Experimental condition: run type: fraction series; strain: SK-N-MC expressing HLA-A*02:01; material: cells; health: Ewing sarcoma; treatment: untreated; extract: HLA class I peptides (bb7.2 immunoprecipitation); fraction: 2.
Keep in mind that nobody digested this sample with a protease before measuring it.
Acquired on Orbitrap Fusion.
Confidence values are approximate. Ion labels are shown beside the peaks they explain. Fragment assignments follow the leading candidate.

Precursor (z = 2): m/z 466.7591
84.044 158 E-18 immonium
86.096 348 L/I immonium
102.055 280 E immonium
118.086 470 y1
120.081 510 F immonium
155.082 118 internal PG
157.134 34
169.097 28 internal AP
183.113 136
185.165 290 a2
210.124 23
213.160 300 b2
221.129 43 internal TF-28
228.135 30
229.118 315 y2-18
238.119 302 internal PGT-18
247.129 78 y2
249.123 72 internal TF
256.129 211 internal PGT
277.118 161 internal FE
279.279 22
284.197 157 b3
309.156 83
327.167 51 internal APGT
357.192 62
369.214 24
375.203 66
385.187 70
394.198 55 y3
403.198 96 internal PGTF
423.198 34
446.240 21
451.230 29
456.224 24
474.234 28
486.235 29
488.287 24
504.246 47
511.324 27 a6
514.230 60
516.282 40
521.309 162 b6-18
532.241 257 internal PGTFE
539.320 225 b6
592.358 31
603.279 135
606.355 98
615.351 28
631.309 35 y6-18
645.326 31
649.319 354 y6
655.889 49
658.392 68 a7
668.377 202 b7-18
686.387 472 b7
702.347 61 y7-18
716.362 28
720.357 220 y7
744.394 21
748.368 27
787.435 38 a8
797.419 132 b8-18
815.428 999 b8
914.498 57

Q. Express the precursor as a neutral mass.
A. Take the m/z, subtract 1.00728, multiply what remains by 2, and you get 931.504 Da.

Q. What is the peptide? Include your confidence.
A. IVAPGTFEV
Chance of being right: 0.99

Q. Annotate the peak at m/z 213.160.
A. The m/z 213.160 peak is b2, meaning the first 2 residues (IV), charge 1+.